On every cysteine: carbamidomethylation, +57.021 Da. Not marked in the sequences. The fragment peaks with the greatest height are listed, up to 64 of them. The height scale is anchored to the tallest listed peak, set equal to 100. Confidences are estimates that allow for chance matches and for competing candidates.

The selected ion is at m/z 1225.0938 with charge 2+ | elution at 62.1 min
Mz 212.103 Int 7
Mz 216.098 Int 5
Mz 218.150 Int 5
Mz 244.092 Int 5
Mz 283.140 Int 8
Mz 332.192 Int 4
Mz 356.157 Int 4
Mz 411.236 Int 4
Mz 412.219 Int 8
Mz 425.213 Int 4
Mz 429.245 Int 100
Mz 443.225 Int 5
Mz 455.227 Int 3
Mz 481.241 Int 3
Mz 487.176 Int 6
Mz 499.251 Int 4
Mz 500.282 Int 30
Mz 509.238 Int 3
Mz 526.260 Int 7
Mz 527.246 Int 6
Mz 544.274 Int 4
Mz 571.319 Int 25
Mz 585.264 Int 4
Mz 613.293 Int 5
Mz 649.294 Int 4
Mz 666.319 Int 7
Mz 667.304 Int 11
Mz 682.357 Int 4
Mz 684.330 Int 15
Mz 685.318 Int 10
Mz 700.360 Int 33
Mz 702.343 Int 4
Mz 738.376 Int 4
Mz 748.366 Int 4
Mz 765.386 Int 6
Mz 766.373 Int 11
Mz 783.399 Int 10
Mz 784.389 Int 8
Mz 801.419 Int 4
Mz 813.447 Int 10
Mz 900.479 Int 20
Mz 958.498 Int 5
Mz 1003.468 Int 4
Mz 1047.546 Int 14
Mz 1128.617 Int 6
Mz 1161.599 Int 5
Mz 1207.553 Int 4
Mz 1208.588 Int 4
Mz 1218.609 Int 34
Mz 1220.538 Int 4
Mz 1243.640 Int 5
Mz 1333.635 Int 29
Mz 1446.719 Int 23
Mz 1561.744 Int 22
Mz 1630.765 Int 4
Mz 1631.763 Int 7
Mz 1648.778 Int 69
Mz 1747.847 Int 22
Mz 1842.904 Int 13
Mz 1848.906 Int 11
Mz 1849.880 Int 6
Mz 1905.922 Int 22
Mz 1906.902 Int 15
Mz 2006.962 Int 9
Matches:
* VAGTNTGTVSDLDGNFSIEAAPNAK (confidence 99%)
Chemical formula: C103H165N29O40; Precursor mass error: -1.6 ppm; Matched intensity: 80%; Backbone bonds with an ion: 19 of 24; Order not shown by the fragments: V1-N5, A24-K25
Annotation:
212.103  int. PN
216.098  int. TN
218.150  y2+
283.140  int. APN
332.192  y3+
411.236  y4-H2O+
412.219  y4-NH3+
425.213  b5-H2O+
429.245  y4+
443.225  b5+
500.282  y5+
526.260  b6-H2O+
527.246  b6-NH3+
544.274  b6+
571.319  y6+
682.357  y7-H2O+
684.330  b8-H2O+
685.318  b8-NH3+
700.360  y7+
702.343  b8+
783.399  b9-H2O+
784.389  b9-NH3+
813.447  y8+
900.479  y9+
1003.468  b11+
1047.546  y10+
1161.599  y11+
1218.609  y12+
1333.635  y13+
1446.719  y14+
1561.744  y15+
1630.765  y16-H2O+
1631.763  y16-NH3+
1648.778  y16+
1747.847  y17+
1848.906  y18+
1905.922  y19+
2006.962  y20+

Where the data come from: Species sampled: Segatella baroniae B14. Sample conditions: strain: B14; material: cells; medium: M2-B. Peptides were generated by digestion with trypsin. The measurements used Q Exactive HF as the mass spectrometer and HCD for fragmentation.